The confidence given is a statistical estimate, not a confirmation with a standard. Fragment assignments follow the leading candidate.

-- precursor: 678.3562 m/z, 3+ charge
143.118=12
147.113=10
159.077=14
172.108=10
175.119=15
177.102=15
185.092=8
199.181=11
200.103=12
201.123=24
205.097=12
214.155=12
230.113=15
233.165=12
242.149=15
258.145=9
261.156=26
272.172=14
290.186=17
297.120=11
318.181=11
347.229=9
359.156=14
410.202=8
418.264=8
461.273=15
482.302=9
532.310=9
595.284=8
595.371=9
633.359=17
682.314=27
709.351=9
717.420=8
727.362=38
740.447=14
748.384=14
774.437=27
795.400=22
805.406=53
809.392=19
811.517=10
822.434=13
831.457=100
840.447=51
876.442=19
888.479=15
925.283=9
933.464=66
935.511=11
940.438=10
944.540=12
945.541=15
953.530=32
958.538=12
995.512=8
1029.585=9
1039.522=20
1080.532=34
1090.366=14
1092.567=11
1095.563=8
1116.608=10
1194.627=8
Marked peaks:
- 147.113: y1 +K
- 261.156: y2 +N
- 461.273: y4 +TV
- 532.310: y5 +A
- 633.359: y6 +T
- 748.384: y7 +D
- 805.406: y8 +G
- 876.442: y9 +A
- 933.464: y10 +G
- 1080.532: y11 +F
- 159.077: b2 +TG
- 230.113: b3 +A
- 359.156: b4 +E
- 727.362: b8
- 840.447: b9 +L
- 953.530: b10 +L
- 258.145: y5-NH3++
- 709.351: b8-H2O
- 822.434: b9-H2O
- 935.511: b10-H2O
- 177.102: int FG-CO
- 201.123: int TV
- 205.097: int FG
- 318.181: int LFG
Ranking: {"TGAEPGTLLLFGAGDTATVNK": 0.99}
Modified residues: none | Formula: C89H145N23O31 | Precursor error: -0.4 ppm | Bonds covered: 15 of 20 | Neutral mass: 2032.047 Da

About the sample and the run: Recorded for this sample: organism: Synechococcus; treatment: cyanophage infection. Enzyme used for proteolysis: trypsin. These are HCD spectra acquired on Q Exactive.